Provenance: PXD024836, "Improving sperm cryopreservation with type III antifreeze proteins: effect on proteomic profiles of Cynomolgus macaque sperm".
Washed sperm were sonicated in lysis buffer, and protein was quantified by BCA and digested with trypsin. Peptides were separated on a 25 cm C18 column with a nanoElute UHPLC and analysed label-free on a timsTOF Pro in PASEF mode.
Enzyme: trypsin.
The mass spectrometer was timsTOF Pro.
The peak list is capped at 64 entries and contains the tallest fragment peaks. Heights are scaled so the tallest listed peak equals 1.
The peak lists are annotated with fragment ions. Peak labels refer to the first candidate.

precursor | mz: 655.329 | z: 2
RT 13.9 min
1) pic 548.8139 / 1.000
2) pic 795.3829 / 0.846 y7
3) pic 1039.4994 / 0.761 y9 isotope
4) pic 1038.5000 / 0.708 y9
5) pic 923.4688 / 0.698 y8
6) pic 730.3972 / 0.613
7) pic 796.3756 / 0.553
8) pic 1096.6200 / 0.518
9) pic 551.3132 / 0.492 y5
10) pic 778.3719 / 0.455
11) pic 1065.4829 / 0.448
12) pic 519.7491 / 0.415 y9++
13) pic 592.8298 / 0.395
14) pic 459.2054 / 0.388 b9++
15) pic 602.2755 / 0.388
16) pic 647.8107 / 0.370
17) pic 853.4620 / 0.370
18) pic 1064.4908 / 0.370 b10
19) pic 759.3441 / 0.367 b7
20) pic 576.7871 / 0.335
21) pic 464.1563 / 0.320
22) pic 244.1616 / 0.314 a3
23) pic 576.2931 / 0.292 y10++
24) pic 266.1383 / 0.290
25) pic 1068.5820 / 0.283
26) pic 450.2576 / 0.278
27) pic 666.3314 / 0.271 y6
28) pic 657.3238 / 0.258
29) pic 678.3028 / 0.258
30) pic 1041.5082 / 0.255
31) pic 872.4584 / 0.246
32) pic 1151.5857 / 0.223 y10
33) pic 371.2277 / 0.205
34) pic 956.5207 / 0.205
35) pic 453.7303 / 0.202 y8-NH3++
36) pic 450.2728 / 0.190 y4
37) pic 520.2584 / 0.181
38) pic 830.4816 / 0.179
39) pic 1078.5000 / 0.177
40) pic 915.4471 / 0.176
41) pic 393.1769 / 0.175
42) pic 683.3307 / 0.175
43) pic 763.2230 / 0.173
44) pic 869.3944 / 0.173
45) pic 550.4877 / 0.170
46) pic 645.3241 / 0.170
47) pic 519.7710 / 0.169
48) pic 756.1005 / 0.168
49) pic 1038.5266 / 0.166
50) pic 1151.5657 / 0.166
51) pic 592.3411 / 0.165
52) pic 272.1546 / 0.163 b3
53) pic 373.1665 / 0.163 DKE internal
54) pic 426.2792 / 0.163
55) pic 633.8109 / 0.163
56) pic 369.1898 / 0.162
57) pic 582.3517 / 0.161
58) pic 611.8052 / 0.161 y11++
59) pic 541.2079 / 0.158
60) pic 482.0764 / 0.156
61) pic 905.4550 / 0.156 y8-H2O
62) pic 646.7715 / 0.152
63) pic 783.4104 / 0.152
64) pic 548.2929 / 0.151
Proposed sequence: SALDKEDTGFVK (99%)
Formula: C57H92N14O21
Calculated mass: 1308.6561 Da
Explained intensity: 37%
Bonds covered: 10 of 11
Residues the ladder does not order: V11-K12